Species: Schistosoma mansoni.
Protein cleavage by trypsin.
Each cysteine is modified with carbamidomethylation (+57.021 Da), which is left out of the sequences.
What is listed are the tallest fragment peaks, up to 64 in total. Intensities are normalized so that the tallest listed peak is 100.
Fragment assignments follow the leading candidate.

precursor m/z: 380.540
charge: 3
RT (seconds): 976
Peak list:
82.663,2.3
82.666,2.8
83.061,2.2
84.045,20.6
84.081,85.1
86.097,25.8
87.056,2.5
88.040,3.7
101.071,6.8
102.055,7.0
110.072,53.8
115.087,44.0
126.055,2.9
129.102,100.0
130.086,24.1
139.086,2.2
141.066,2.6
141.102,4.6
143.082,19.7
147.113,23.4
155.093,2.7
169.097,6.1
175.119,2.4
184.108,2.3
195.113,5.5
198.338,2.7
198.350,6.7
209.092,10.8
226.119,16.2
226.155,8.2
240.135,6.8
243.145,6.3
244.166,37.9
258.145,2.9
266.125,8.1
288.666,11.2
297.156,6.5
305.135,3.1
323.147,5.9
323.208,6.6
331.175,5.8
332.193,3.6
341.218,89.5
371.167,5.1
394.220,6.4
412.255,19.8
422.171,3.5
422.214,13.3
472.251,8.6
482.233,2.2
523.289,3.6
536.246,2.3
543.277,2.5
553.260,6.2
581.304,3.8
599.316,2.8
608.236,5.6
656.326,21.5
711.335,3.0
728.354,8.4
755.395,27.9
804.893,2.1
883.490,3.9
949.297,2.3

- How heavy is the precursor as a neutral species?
  In daltons, 1138.598, from (m/z − 1.00728) × 3.

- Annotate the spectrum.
  147.113: y_1+, 244.166: y_2+, 341.218: y_3+, 412.255: y_4+, 656.326: y_6+, 755.395: y_7+, 883.490: y_8+, 143.082: b_2+, 599.316: b_6+, 728.354: b_7+, 129.102: y_1-H2O+, 130.086: y_1-NH3+, 226.155: y_2-H2O+, 323.208: y_3-H2O+, 523.289: y_5-H2O+, 184.108: b_4-H2O++, 581.304: b_6-H2O+, 711.335: b_7-NH3+, 115.087: a_2+, 84.045: imm E-H2O, 84.081: imm K-NH3, 87.056: imm N, 88.040: imm D, 102.055: imm E

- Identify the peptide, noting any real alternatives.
  AANKVDEAPPK
How sure: secure
Alternative assignments: nothing close